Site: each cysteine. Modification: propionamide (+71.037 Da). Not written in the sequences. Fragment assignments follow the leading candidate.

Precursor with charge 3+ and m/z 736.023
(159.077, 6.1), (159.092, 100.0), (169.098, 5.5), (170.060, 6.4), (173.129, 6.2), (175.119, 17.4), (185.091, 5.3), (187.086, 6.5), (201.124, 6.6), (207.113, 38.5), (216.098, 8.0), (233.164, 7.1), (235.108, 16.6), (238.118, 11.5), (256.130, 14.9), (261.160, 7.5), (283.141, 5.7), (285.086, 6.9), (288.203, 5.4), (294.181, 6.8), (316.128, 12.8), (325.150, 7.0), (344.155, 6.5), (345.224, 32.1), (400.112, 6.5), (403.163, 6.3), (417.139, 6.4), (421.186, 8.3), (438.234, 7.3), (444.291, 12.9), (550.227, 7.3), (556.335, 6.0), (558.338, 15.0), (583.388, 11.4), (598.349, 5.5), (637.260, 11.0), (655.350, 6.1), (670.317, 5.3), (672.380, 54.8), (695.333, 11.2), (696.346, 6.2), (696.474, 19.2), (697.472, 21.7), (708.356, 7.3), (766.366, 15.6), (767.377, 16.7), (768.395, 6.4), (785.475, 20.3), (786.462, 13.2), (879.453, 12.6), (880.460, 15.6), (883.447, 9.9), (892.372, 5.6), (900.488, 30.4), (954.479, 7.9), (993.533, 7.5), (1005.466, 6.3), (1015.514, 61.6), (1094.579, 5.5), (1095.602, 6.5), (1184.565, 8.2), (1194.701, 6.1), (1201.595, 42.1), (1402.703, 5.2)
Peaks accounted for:
m/z 159.08: int AS
m/z 159.09: W immonium
m/z 169.10: int PA
m/z 173.13: int SI-28
m/z 175.12: y(1)
m/z 185.09: int SP
m/z 201.12: int SI
m/z 207.11: a(2)
m/z 235.11: b(2)
m/z 238.12: int SPA-18
m/z 256.13: int SPA
m/z 288.20: y(2)
m/z 316.13: int WE
m/z 345.22: y(3)
m/z 403.16: int WES
m/z 417.14: int WDD
m/z 421.19: b(3)
m/z 444.29: y(4)
m/z 550.23: b(4)
m/z 558.34: y(5)
m/z 637.26: b(5)
m/z 655.35: y(6)-17
m/z 670.32: int PASIWD
m/z 672.38: y(6)
m/z 900.49: y(8)
m/z 1005.47: b(9)
m/z 1015.51: y(9)
m/z 1184.57: y(10)-17
m/z 1201.60: y(10)
Best hit: SFWESPASIWDDINNVGLR
Assignment confidence: 0.99
Other possibilities: none
Modified residues: none
Formula: C100H144N26O31
Intensity explained: 63%
Cleavages seen: 13 of 18
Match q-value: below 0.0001
Protein: Dehydrogenase/reductase (SDR family) member 1 (DHRS1, Q2KIS4)
Neutral mass: 2205.047 Da
Residues the ladder does not order: S1-F2, P6-I9, D12-I13
Looks chimeric with: RLVTLISQQATLLASNEAFK (3+, m/z 735.08): y(2) 294.18, b(5) 583.39, y(6) 695.33, b(6) 696.47, y(7) 766.37, y(8) 879.45

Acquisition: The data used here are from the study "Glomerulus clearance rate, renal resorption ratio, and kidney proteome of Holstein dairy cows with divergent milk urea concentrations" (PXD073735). Species: Bos taurus. The digestion used trypsin. Measurements were performed with Q Exactive HF as the instrument.